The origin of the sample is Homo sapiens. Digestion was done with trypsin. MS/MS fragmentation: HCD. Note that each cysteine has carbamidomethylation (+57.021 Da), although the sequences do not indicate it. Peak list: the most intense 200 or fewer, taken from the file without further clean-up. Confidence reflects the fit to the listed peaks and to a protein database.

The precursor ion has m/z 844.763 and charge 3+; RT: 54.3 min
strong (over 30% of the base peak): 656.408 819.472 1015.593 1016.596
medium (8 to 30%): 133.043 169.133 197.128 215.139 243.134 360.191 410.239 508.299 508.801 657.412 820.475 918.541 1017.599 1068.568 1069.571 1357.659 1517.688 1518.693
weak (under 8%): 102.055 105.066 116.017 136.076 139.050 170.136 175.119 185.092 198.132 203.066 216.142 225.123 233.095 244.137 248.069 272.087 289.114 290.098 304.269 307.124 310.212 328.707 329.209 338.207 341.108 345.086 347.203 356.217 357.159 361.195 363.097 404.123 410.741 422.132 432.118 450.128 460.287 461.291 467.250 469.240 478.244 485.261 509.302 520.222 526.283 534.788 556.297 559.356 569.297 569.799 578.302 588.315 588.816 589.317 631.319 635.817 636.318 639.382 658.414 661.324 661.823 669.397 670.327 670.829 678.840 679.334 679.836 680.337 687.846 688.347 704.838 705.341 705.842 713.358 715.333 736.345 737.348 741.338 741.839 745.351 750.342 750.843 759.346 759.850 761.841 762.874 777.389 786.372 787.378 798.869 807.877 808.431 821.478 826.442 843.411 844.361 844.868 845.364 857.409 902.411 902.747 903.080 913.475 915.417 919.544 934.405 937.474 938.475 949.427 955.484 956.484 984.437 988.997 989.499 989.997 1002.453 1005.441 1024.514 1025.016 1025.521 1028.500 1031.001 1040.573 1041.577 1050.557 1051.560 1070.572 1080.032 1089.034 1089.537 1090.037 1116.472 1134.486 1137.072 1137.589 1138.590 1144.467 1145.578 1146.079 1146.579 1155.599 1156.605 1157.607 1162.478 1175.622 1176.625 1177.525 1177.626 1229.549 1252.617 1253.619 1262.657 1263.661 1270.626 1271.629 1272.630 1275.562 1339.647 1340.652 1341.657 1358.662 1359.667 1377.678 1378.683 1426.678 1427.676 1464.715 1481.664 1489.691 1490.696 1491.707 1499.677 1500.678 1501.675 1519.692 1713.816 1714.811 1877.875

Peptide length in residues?
Residues: 22.

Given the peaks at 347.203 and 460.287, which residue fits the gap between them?
The gap is 113.084, which matches leucine or isoleucine (L/I), residue mass 113.084.

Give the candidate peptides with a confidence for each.
1. ELLEANREISDSCPVYPVITAR (99%)

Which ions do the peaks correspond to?
102.055 is a1; 133.043 is C(cam) immonium; 136.076 is Y immonium; 169.133 is PV-CO internal; 170.136 is PV-CO internal isotope; 175.119 is y1; 197.128 is PV internal; 198.132 is PV internal isotope; 203.066 is SD internal; 215.139 is a2; 216.142 is a2 isotope; 225.123 is b2-H2O; 243.134 is b2; 244.137 is b2 isotope; 248.069 is SC internal; 272.087 is SDS-H2O internal; 290.098 is SDS internal; 310.212 is PVI internal; 328.707 is y6 2+; 329.209 is y6 2+ isotope; 338.207 is b3-H2O; 345.086 is DSC-H2O internal; 347.203 is y3; 356.217 is b3; 357.159 is CPV internal; 360.191 is PVY internal; 361.195 is PVY internal isotope; 363.097 is DSC internal; 410.239 is y7 2+; 410.741 is y7 2+ isotope; 450.128 is SDSC internal; 460.287 is y4; 461.291 is y4 isotope; 467.250 is b4-H2O; 469.240 is b8-H2O 2+; 478.244 is b8 2+; 485.261 is b4; 508.299 is y9 2+; 508.801 is y9 2+ isotope; 509.302 is y9 2+ 2nd isotope; 520.222 is CPVY internal; 534.788 is b9 2+; 556.297 is b5; 559.356 is y5; 569.297 is b10-H2O 2+; 569.799 is b10-H2O 2+ isotope; 578.302 is b10 2+; 588.315 is y10 2+; 588.816 is y10 2+ isotope; 589.317 is y10 2+ 2nd isotope; 635.817 is b11 2+; 636.318 is b11 2+ isotope; 639.382 is y6-NH3; 656.408 is y6; 657.412 is y6 isotope; 658.414 is y6 2nd isotope; 669.397 is PVYPVI internal; 670.327 is b12-H2O 2+; 670.829 is b12-H2O 2+ isotope; 679.334 is b12 2+; 679.836 is b12 2+ isotope; 680.337 is b12 2+ 2nd isotope; 750.342 is b13-H2O 2+; 750.843 is b13-H2O 2+ isotope; 759.346 is b13 2+; 759.850 is b13 2+ isotope; 798.869 is b14-H2O 2+; 807.877 is b14 2+; 808.431 is b7-H2O; 819.472 is y7; 820.475 is y7 isotope; 821.478 is y7 2nd isotope; 826.442 is b7; 857.409 is b15 2+; 918.541 is y8; 919.544 is y8 isotope; 937.474 is b8-H2O; 938.475 is b8-H2O isotope; 955.484 is b8; 956.484 is b8 isotope; 988.997 is y17 2+; 989.499 is y17 2+ isotope; 989.997 is y17 2+ 2nd isotope; 1015.593 is y9; 1016.596 is y9 isotope; 1017.599 is y9 2nd isotope; 1024.514 is y18 2+; 1025.016 is y18 2+ isotope; 1025.521 is y18 2+ 2nd isotope; 1040.573 is a9; 1041.577 is a9 isotope; 1050.557 is b9-H2O; 1051.560 is b9-H2O isotope; 1068.568 is b9; 1069.571 is b9 isotope; 1070.572 is b9 2nd isotope; 1080.032 is y19-H2O 2+; 1089.034 is y19 2+; 1089.537 is y19 2+ isotope; 1090.037 is y19 2+ 2nd isotope; 1137.072 is y20-NH3 2+; 1137.589 is b10-H2O; 1138.590 is b10-H2O isotope; 1145.578 is y20 2+; 1146.079 is y20 2+ isotope; 1146.579 is y20 2+ 2nd isotope; 1155.599 is b10; 1156.605 is b10 isotope; 1157.607 is b10 2nd isotope; 1175.622 is y10; 1176.625 is y10 isotope; 1177.626 is y10 2nd isotope; 1252.617 is b11-H2O; 1253.619 is b11-H2O isotope; 1262.657 is y11; 1263.661 is y11 isotope; 1270.626 is b11; 1271.629 is b11 isotope; 1272.630 is b11 2nd isotope; 1339.647 is b12-H2O; 1340.652 is b12-H2O isotope; 1341.657 is b12-H2O 2nd isotope; 1357.659 is b12; 1358.662 is b12 isotope; 1359.667 is b12 2nd isotope; 1377.678 is y12; 1378.683 is y12 isotope; 1464.715 is y13; 1489.691 is a13; 1490.696 is a13 isotope; 1491.707 is a13 2nd isotope; 1499.677 is b13-H2O; 1500.678 is b13-H2O isotope; 1501.675 is b13-H2O 2nd isotope; 1517.688 is b13; 1518.693 is b13 isotope; 1519.692 is b13 2nd isotope; 1713.816 is b15; 1714.811 is b15 isotope

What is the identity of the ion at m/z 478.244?
m/z: 478.244 | Ion: b8 2+ | Description: the first 8 residues (ELLEANRE), charge 2+